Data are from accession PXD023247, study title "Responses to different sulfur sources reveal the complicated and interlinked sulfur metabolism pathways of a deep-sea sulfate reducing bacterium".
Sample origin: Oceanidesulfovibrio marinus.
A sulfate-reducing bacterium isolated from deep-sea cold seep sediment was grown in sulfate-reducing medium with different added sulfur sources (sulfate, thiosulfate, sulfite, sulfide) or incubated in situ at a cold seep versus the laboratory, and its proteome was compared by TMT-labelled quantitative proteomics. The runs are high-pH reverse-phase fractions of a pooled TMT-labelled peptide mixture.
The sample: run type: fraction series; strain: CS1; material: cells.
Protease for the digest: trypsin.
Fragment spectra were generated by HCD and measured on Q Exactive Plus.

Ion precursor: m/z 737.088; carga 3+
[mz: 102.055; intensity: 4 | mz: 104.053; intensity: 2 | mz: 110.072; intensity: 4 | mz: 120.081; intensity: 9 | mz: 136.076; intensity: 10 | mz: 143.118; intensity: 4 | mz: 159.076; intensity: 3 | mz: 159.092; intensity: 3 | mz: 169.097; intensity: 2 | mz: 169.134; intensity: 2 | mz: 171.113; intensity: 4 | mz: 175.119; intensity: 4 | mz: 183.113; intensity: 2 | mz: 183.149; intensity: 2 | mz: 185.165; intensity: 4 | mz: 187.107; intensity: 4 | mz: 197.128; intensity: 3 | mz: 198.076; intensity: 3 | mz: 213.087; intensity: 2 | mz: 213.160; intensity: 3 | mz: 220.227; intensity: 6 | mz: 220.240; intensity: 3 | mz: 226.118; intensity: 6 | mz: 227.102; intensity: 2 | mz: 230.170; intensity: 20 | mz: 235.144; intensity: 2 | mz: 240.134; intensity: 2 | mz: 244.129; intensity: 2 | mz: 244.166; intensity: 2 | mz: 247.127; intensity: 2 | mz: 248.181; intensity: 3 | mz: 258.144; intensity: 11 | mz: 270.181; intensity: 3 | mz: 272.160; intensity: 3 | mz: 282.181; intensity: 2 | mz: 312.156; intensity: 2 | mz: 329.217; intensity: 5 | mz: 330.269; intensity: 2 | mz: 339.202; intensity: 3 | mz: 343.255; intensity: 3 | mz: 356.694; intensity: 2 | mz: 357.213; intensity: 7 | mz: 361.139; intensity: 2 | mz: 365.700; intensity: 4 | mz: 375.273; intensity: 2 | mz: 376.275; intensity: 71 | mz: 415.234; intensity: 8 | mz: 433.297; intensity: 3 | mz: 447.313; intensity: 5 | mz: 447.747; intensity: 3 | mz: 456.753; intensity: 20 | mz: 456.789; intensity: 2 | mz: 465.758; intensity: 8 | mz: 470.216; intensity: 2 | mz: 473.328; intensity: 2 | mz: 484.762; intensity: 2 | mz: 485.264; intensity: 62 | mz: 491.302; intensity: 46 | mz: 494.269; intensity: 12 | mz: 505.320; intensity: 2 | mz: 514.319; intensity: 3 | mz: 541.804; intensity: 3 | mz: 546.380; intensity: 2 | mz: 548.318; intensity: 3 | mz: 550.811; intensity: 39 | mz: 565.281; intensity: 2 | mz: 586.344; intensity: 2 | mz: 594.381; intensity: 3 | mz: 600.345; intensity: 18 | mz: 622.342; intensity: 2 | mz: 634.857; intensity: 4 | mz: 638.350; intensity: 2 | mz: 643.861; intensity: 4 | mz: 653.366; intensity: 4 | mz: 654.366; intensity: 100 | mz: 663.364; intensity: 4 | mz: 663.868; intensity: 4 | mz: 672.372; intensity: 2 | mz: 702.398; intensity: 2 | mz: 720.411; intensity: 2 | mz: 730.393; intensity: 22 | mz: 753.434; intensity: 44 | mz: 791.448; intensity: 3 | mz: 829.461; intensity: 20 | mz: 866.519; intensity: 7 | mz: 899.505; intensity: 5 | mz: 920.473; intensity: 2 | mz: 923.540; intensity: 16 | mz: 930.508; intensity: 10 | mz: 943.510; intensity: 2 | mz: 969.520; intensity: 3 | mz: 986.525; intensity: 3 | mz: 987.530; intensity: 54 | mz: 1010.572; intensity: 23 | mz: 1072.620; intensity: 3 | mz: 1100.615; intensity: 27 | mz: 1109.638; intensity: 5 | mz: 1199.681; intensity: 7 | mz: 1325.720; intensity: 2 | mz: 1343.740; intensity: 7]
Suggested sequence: [TMT6plex]-LGNSEVTGLVSGLVYDK[TMT6plex] - 0.99
PTMs: a TMT 6/10/11-plex tag on the N-terminus and a TMT 6/10/11-plex tag on K17; Calculated mass: 2208.2407 Da; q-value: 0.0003; Species: Oceanidesulfovibrio marinus; Residues the ladder does not order: G2-N3, S4-E5
Ions assigned: 654.366: y3, 376.275: y1, 987.530: b8, 491.302: y2, 753.434: y4, 1100.615: b9, 1010.572: y7, 730.393: b5, 230.170: tag ion, 829.461: b6, 923.540: y6, 258.144: int(VTG), 930.508: b7, 136.076: Y immonium, 866.519: y5, 1199.681: b10, 1343.740: b12, 357.213: int(GLVS), 226.118: int(VSG-H2O), 1109.638: y8, 102.055: E immonium, 185.165: int(LV-CO), 171.113: int(GL), 187.107: int(VS), 143.118: int(GL-CO), 272.160: int(TGL), 270.181: int(GLV), 1072.620: a9, 343.255: b1, 969.520: b8-H2O, 514.319: b3, 159.076: int(TG), 213.160: int(LV), 169.097: int(VS-H2O), 244.129: int(VSG), 1325.720: b12-H2O, 240.134: int(VTG-H2O), 702.398: a5